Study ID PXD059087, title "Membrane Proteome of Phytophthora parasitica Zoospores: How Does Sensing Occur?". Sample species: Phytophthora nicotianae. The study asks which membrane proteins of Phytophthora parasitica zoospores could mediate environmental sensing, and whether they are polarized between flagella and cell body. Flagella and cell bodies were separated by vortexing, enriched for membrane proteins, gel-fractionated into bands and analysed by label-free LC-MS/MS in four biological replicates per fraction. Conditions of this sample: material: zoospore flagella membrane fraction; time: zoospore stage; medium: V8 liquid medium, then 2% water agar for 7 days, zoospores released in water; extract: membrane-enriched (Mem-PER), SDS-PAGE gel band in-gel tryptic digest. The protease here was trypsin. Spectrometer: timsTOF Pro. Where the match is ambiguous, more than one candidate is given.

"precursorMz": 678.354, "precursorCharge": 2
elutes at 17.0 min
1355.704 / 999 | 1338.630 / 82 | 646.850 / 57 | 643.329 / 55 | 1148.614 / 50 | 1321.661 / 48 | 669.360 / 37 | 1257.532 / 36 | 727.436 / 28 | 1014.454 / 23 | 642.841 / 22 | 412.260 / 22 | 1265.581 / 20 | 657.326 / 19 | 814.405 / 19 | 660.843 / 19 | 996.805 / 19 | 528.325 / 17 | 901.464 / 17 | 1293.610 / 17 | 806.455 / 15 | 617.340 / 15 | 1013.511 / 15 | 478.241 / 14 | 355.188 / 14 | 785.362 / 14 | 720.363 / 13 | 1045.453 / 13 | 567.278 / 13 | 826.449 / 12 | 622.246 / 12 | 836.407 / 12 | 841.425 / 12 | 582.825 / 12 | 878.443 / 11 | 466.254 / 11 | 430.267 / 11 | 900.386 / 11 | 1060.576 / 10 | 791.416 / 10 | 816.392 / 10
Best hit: AHSSM(+15.99)VGVDLPVK
Reliability: 90%
Modified residues: oxidation on M5 | Calculated mass: 1354.6915 Da | Matched intensity: 60% | Bond coverage: 5 of 12 | Protein: Phosphoglycerate kinase (AM587_10005329, W2GFK5) | Species: Phytophthora nicotianae
Ion assignments: [(727.436, "y7"), (1060.576, "y10"), (642.841, "y12^2"), (785.362, "b8"), (900.386, "b9"), (669.360, "p-H2O^2"), (1355.704, "p")]